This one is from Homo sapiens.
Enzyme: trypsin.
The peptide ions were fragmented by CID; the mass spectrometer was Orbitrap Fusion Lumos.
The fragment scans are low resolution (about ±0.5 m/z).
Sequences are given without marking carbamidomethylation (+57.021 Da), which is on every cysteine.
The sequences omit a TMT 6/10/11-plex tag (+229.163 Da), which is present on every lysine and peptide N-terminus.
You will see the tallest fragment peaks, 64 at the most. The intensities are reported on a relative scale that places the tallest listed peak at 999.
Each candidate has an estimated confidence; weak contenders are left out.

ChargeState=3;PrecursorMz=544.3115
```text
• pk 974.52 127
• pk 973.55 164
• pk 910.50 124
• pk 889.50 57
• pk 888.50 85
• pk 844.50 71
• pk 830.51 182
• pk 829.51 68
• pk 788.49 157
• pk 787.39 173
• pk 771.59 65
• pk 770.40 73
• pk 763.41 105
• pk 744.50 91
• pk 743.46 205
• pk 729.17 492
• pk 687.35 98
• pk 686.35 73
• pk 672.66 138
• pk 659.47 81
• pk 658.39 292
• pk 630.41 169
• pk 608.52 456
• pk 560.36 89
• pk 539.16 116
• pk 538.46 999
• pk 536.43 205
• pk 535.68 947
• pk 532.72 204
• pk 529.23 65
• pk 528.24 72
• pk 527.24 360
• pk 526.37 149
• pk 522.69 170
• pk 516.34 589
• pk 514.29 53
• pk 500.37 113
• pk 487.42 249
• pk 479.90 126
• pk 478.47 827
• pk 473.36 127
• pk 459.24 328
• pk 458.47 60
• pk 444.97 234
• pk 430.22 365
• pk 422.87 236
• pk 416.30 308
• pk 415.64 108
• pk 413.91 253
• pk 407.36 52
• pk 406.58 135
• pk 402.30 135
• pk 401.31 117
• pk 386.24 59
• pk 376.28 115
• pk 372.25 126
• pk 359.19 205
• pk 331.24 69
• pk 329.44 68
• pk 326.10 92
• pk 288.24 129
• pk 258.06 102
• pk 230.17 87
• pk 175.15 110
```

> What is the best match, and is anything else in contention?
LESALTELEQLR (prob. 0.99)

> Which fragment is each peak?
* 175.15 = y1
* 288.24 = y2
* 413.91 = b6-H2O++
* 416.30 = y3
* 422.87 = b6++
* 444.97 = y7++
* 478.47 = b7-H2O++
* 487.42 = b7++
* 538.46 = precursor-H2O+++
* 608.52 = b9++
* 630.41 = b4
* 658.39 = y5
* 659.47 = y5 13C
* 672.66 = b10++
* 729.17 = b11++
* 743.46 = b5
* 744.50 = b5 13C
* 770.40 = y6-NH3
* 787.39 = y6
* 844.50 = b6
* 888.50 = y7
* 889.50 = y7 13C
* 973.55 = b7
* 974.52 = b7 13C